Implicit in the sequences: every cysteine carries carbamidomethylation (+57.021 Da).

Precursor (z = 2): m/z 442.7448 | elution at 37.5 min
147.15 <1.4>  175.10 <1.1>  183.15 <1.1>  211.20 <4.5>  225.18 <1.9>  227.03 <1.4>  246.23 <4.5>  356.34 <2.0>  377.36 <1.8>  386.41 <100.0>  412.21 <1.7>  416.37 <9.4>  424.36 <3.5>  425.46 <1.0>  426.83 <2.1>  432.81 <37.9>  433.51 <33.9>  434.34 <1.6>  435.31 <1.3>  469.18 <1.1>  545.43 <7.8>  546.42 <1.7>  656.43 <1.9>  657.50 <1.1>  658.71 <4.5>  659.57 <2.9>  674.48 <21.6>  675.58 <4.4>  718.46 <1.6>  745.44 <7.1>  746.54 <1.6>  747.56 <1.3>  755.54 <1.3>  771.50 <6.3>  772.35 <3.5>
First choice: LPEEGLAR, probability 99%
PTMs: none
Formula: C38H65N11O13
Theoretical neutral mass: 883.4763 Da
Precursor mass error: -1.5 ppm
Share of listed intensity explained: 70%
Specificity: one end was not made by the enzyme
Order taken from the database: G5-L6, A7-R8
Ions assigned:
y7(2+)	386.41
precursor-18(2+)	433.51
y6	674.48
y4	416.37
y5	545.43
y7	771.50
y2	246.23
b2	211.20
y6 13C	675.58
y7 13C	772.35
y5 13C	546.42

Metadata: Sample source (organism): Oncorhynchus mykiss. Sample conditions: material: egg; extract: 1% SDS lysate, in-gel trypsin digest. The protein sample was treated with trypsin for digestion. These are CID spectra acquired on LTQ Orbitrap Elite. Expect fragment mass errors of up to 0.5 m/z.